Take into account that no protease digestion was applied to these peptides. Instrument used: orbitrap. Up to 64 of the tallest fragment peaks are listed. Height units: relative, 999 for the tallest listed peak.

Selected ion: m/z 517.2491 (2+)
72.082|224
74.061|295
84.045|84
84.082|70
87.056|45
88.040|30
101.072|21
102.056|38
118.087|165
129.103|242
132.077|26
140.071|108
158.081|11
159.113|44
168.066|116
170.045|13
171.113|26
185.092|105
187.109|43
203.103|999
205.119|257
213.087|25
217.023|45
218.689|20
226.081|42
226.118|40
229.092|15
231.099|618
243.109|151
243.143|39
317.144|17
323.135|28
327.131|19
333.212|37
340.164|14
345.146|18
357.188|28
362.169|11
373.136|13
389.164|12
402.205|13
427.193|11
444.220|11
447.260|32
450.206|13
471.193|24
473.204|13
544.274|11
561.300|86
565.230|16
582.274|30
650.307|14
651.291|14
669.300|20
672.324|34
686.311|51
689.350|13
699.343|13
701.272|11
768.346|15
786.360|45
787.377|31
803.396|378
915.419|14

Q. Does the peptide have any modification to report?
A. Modifications to report: none.

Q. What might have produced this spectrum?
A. TENQNNKSV - almost certain

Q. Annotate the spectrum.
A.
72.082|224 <Imm-V>
74.061|295 <a1>
84.045|84 <Imm-E-H2O>
84.082|70 <Imm-K-NH3>
87.056|45 <Imm-N>
88.040|30 <unknown>
101.072|21 <Imm-Q>
102.056|38 <Imm-E>
118.087|165 <y1>
129.103|242 <unknown>
132.077|26 <unknown>
140.071|108 <unknown>
158.081|11 <unknown>
159.113|44 <unknown>
168.066|116 <unknown>
170.045|13 <unknown>
171.113|26 <unknown>
185.092|105 <unknown>
187.109|43 <y2-H2O>
203.103|999 <a2>
205.119|257 <y2>
213.087|25 <b2-H2O>
217.023|45 <unknown>
218.689|20 <unknown>
226.081|42 <unknown>
226.118|40 <unknown>
229.092|15 <int(NN)>
231.099|618 <b2>
243.109|151 <int(NQ)>
243.143|39 <unknown>
317.144|17 <a3>
323.135|28 <unknown>
327.131|19 <b3-H2O>
333.212|37 <y3>
340.164|14 <unknown>
345.146|18 <b3>
357.188|28 <int(NNK)>
362.169|11 <unknown>
373.136|13 <unknown>
389.164|12 <unknown>
402.205|13 <y7++>
427.193|11 <unknown>
444.220|11 <int(NNKS)>
447.260|32 <y4>
450.206|13 <unknown>
471.193|24 <int(NQNN)>
473.204|13 <b4>
544.274|11 <y5-NH3>
561.300|86 <y5>
565.230|16 <unknown>
582.274|30 <unknown>
650.307|14 <unknown>
651.291|14 <unknown>
669.300|20 <unknown>
672.324|34 <y6-NH3>
686.311|51 <unknown>
689.350|13 <y6>
699.343|13 <unknown>
701.272|11 <b6>
768.346|15 <unknown>
786.360|45 <y7-NH3>
787.377|31 <unknown>
803.396|378 <y7>
915.419|14 <y8-NH3>

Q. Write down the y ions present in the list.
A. y1, y2, y3, y4, y5, y6 and y7.

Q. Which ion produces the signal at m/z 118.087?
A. The ion at m/z 118.087 is y1, corresponding to the last residue (V), charge 1+.

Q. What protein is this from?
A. Eukaryotic translation initiation factor 2-alpha kinase 1 (EIF2AK1, Q9BQI3), residues 297 to 305.